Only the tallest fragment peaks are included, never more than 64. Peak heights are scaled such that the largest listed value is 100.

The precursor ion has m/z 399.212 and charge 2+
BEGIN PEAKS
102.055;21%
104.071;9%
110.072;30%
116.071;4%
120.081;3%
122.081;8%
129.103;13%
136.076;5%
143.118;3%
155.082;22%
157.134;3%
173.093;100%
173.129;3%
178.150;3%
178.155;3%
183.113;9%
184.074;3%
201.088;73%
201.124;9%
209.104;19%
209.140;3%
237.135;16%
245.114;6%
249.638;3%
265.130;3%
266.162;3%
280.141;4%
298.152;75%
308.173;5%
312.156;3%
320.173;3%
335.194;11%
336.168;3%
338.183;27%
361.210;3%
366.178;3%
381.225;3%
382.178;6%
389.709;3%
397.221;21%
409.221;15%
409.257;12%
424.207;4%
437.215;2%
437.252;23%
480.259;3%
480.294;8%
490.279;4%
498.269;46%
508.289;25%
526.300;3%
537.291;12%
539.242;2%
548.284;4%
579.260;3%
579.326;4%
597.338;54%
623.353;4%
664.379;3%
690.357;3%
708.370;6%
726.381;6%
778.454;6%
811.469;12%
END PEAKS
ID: AEVTVHAA, 0.99
Modifications: none
Bonds covered: 6 of 7
Protein: Neurabin-2 (PPP1R9B, Q96SB3)
Location: 321-328
Measured neutral mass: 796.409 Da
Stretches of unproven order: H6-A7
Peak identities: 102.055 (imm E), 110.072 (imm H), 173.093 (a2), 173.129 (internal-VT-CO), 183.113 (internal-VT-H2O), 201.088 (b2), 201.124 (internal-VT), 209.104 (internal-HA), 209.140 (internal-VH-CO), 237.135 (internal-VH), 249.638 (y5++), 280.141 (y3-H2O), 298.152 (y3), 308.173 (internal-VHA), 320.173 (internal-TVH-H2O), 338.183 (internal-TVH), 397.221 (y4), 409.221 (internal-TVHA), 437.252 (internal-VTVH), 480.259 (y5-H2O), 498.269 (y5), 579.326 (y6-H2O), 597.338 (y6), 690.357 (b7-H2O), 708.370 (b7), 726.381 (y7)

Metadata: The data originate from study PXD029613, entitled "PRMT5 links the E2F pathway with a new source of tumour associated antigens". This sample is of Homo sapiens origin. Sample conditions: strain: HCT116; material: colon cancer cells. No protease step here; the peptides were measured undigested. The measurements were made on Orbitrap Fusion Lumos.